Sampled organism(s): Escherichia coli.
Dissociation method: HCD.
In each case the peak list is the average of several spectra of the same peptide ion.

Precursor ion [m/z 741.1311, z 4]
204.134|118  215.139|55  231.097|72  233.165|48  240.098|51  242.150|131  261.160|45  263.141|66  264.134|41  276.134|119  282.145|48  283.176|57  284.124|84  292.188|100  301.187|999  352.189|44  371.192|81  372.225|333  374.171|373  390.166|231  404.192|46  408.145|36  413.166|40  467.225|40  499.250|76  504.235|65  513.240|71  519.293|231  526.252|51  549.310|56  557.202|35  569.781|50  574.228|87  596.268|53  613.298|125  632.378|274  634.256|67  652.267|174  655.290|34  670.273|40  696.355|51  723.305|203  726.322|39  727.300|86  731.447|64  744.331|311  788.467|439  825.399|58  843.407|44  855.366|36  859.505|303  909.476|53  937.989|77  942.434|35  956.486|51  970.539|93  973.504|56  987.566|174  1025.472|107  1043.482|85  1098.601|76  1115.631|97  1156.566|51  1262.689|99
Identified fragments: y3 = 301.19, y8 = 788.47, y4 = 372.23, b8 = 744.33, y9 = 859.51, y6 = 632.38, y5 = 519.29, y10 = 987.57, b3 = 242.15, b7 = 613.30, internal FQ = 276.13, y2 = 204.13, b11-H2O = 1025.47, y12 = 1262.69, y11 = 1115.63, y10-NH3 = 970.54, b11 = 1043.48, b4 = 371.19, b6 = 499.25, y11-NH3 = 1098.60, internal TE = 231.10, y7 = 731.45, y3-H2O = 283.18, internal TI = 215.14, b7-NH3 = 596.27, b12 = 1156.57, internal LF-CO = 233.17, internal FQQ = 404.19, internal LF = 261.16, b8-H2O = 726.32, b10 = 942.43
Top hit: AVAEGANMPTTIEATELFQQAGVLFAPGK (confidence 99%)
Mods: none
Molecular formula: C132H209N33O42S
Theoretical neutral mass: 2960.4954 Da
Backbone bonds with an ion: 19 of 28
Protein match: NADP-specific glutamate dehydrogenase (gdhA, P00370)
Position in protein: 342-370
Stretches of unproven order: A1-A3, G5-A6, P9-T10, E13-L17, G28-K29